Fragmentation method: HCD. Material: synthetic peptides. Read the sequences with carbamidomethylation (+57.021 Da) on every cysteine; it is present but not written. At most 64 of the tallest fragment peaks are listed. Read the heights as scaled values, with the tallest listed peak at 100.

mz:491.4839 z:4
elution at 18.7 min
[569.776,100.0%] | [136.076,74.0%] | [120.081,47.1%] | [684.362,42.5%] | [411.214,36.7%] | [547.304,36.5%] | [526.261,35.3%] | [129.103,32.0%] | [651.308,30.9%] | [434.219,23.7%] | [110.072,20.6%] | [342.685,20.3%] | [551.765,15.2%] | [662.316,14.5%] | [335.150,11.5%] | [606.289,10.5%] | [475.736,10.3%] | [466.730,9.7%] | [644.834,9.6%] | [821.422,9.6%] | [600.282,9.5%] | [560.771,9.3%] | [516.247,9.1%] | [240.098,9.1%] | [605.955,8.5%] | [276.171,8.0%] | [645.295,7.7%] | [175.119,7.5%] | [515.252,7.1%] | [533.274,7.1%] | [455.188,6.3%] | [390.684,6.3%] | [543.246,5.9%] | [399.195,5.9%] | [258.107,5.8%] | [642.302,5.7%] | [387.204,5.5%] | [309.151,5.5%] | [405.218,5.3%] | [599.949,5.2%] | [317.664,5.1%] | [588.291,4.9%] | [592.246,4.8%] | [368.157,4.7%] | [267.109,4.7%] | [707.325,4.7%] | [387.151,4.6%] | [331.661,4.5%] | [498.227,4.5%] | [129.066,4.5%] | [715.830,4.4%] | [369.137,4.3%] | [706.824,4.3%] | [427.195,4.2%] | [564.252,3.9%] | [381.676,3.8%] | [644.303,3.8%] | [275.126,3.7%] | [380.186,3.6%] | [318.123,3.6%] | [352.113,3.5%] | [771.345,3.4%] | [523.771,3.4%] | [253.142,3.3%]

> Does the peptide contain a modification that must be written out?
No, none.

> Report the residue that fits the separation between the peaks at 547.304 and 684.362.
The gap comes to 137.058. The residue that fits is histidine (H), residue mass 137.059.

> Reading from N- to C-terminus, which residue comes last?
That is arginine (R).

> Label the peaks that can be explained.
569.776 y(9)²⁺ | 136.076 imm. Y | 120.081 imm. F | 684.362 y(5) | 411.214 y(6)²⁺ | 547.304 y(4) | 526.261 y(8)²⁺ | 651.308 y(10)²⁺ | 434.219 y(3) | 110.072 imm. H | 342.685 y(5)²⁺ | 662.316 b(5) | 335.150 y(2) | 606.289 y(14)³⁺ 13C | 475.736 y(7)²⁺ | 466.730 y(7)-H2O²⁺ | 821.422 y(6) | 560.771 y(9)-H2O²⁺ | 516.247 b(4)-NH3 | 240.098 int EQ-H2O | 605.955 y(14)³⁺ | 276.171 b(2) | 645.295 b(5)-NH3 | 175.119 y(1) | 533.274 b(4) | 455.188 int STEH | 258.107 int EQ | 642.302 y(10)-H2O²⁺ | 387.204 b(3)-H2O | 405.218 b(3) | 368.157 int TEH | 267.109 int EH | 707.325 y(11)-H2O²⁺ 13C | 387.151 int EQE | 331.661 b(5)²⁺ | 498.227 b(8)-H2O²⁺ | 715.830 y(11)²⁺ | 706.824 y(11)-H2O²⁺ | 427.195 b(10)³⁺ | 644.303 b(5)-H2O | 275.126 int HH | 380.186 y(9)³⁺ | 318.123 y(2)-NH3 | 771.345 y(12)-NH3²⁺

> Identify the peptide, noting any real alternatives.
FKEQEYSTEHHLVCR
Confidence in the match: firm, 99%

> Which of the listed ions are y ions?
y1, y2, y3, y4, y5, y6, y7, y8, y9, y10, y11 and y14.

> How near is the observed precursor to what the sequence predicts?
m/z (calc) = 491.4836; error = +0.6 ppm.